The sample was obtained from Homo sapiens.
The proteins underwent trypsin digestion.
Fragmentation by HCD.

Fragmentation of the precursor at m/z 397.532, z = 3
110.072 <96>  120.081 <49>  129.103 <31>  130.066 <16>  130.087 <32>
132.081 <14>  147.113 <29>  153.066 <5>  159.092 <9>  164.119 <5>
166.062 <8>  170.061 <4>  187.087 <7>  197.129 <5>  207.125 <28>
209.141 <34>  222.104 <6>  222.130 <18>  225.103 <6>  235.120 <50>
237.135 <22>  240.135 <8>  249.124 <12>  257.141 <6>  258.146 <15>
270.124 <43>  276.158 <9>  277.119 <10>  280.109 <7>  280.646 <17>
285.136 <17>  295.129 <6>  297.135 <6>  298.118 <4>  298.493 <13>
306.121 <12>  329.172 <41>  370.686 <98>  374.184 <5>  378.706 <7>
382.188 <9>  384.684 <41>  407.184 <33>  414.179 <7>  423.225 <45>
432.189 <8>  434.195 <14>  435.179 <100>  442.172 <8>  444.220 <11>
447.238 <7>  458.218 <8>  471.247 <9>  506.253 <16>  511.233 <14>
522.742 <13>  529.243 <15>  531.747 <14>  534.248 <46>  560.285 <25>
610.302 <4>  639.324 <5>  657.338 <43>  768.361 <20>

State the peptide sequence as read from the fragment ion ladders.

At charge 3+, a precursor m/z of 397.532 gives a neutral mass of 1189.574 Da.

From a start of water plus a proton (19.018), the y ions read from the C-terminal end:
y1 147.113: +128.095 = K
y2 276.158: +129.045 = E
y3 423.225: +147.067 = F
y4 560.285: +137.060 = H
y5 657.338: +97.053 = P
Subtract the last y ion from the whole peptide (MH+): 533.24 = a stretch of undetermined residues

b ladder (N-terminus first), start = proton (1.007):
b 298.118: +297.111 = a stretch of undetermined residues
b 435.179: +137.061 = H
b 534.248: +99.069 = V
b 768.361: +234.113 = possibly A + Y, or F + S, or H + P (order not shown)
What remains between the final b ion and the whole peptide (MH+, less water)? 404.21 = a stretch of undetermined residues

Sequence with mass gaps: [297.111 Da]HVPHFEK.

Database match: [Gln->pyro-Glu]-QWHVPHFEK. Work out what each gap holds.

- [Gln->pyro-Glu]-QW: calculated 297.111, observed 297.111
Whole peptide: calculated 1189.567 Da, measured 1189.574.

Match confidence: 99%
Peak annotations: {"110.07": "imm H", "120.08": "imm F", "129.10": "y_1-H2O", "130.09": "y_1-NH3", "147.11": "y_1", "159.09": "imm W", "197.13": "int(VP)", "207.13": "int(PH-CO)", "209.14": "int(HV-CO)", "235.12": "int(PH)", "237.14": "int(HV)", "249.12": "int(FE-CO)", "257.14": "int(HF-CO)", "258.15": "y_2-H2O", "270.12": "a_2", "276.16": "y_2", "277.12": "int(FE)", "280.11": "b_2-H2O", "280.65": "y_4 2+", "285.14": "int(HF)", "298.12": "b_2", "298.49": "y_7 3+", "329.17": "y_5 2+", "378.71": "y_6 2+", "382.19": "int(PHF)", "384.68": "b_6 2+", "407.18": "a_3", "414.18": "int(HFE)", "423.23": "y_3", "435.18": "b_3", "447.24": "y_7 2+", "458.22": "b_7 2+", "471.25": "int(HVPH)", "506.25": "a_4", "511.23": "int(PHFE)", "522.74": "b_8 2+", "534.25": "b_4", "560.29": "y_4", "639.32": "y_5-H2O", "657.34": "y_5", "768.36": "b_6"}